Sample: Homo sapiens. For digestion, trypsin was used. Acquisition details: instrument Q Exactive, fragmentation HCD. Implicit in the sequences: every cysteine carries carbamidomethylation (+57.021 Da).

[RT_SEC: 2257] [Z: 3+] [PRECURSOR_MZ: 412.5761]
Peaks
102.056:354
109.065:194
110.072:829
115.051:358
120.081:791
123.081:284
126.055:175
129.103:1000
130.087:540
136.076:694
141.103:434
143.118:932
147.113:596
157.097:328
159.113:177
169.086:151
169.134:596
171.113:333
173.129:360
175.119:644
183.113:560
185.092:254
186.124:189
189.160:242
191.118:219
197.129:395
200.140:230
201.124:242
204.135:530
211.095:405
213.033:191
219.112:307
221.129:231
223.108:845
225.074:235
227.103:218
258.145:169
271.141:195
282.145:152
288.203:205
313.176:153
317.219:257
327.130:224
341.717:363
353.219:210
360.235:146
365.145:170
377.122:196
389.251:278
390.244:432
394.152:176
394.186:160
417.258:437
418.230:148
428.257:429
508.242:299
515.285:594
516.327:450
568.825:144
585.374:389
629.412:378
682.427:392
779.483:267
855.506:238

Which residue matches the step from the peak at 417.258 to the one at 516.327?
Taking the difference yields 99.069, in agreement with valine (V), residue mass 99.068.

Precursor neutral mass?
1234.706 Da, obtained as 3 × (m/z − 1.00728).

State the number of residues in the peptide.
Its length is 10 residues.

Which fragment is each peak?
- 102.056: imm. E
- 169.134: a2
- 175.119: y1
- 197.129: b2
- 417.258: y2
- 428.257: y6 2+
- 516.327: y3
- 568.825: y9 2+
- 629.412: y4
- 855.506: y6

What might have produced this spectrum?
1. VPPSPELVK(gg)R: 99%

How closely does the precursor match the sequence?
Using the theoretical m/z of 412.5751, one obtains an error of +2.5 ppm.

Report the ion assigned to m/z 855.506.
The peak at m/z 855.506 belongs to y6, i.e. the last 6 residues (PELVKR), charge 1+.